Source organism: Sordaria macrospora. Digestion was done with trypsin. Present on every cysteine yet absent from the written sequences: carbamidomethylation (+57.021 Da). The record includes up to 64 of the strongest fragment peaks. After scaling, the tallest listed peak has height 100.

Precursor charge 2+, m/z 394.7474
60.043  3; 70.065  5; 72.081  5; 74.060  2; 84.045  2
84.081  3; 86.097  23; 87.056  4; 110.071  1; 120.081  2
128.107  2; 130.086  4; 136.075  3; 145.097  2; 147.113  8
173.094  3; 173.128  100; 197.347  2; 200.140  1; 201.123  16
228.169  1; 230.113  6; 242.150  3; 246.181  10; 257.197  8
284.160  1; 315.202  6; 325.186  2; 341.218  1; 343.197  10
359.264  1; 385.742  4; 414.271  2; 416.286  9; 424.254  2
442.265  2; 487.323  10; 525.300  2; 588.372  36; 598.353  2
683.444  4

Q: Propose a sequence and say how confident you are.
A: SLTAGLVK
Posterior probability: 99%

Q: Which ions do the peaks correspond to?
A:
ion	m/z
a2	173.128
y6	588.372
L/I immonium	86.097
b2	201.123
internal LTAG	343.197
y2	246.181
y5	487.323
y4	416.286
y1	147.113
internal TAG	230.113
V immonium	72.081
p-H2O++	385.742
y7-H2O	683.444
y1-NH3	130.086
K-NH3 immonium	84.081
a1	60.043
internal AGL	242.150
internal TA	173.094
T immonium	74.060
b6-H2O	525.300
internal TA-CO	145.097
y2-H2O	228.169
b3-H2O	284.160
internal AGLV	341.218
y3	359.264

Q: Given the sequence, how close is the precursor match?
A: The theoretical m/z is 394.7475, which gives an error of -0.1 ppm.

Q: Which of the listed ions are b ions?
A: b2.

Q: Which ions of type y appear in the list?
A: y1, y2, y3, y4, y5 and y6.

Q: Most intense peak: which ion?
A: The ion at m/z 173.128 is a2, corresponding to the first 2 residues (SL), charge 1+, minus CO.